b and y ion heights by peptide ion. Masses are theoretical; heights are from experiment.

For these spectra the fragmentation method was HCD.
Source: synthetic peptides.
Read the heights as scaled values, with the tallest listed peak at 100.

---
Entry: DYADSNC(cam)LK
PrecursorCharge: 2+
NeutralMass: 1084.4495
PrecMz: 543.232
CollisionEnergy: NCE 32
MZ: [807.367,736.329,621.302,534.270,420.228,350.135,279.098,260.197,147.113]
intensity: [100,50,36,6,9,4,39,3,4]
label: ["y7","y6","y5","y4","y3","b3","b2","y2","y1"]

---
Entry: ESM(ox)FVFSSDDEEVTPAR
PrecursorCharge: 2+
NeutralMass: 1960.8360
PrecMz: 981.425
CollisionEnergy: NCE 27
MZ: [1598.733,1451.665,1352.596,1205.528,1118.496,1031.464,916.437,844.355,801.410,757.323,672.367,610.254,543.325,511.186,444.257,364.117,343.209,175.119]
intensity: [10,19,100,56,24,11,7,2,6,4,5,18,6,15,22,15,27,3]
label: ["y14","y13","y12","y11","y10","y9","y8","b7","y7","b6","y6","b5","y5","b4","y4","b3","y3","y1"]

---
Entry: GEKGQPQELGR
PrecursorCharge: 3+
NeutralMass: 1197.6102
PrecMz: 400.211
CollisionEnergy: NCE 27
MZ: [854.400,725.358,699.378,602.326,597.299,506.780,500.246,474.267,372.188,363.182,350.193,345.224,315.166,299.153,250.627,232.140,187.071,175.119,173.116]
intensity: [3,4,11,21,7,14,64,100,6,5,47,53,3,11,2,22,12,11,3]
label: ["b8","b7","y6","y5","b6","y9²⁺","b5","y4","b4","b7²⁺","y6²⁺","y3","b3","b6²⁺","b5²⁺","y2","b2","y1","y3²⁺"]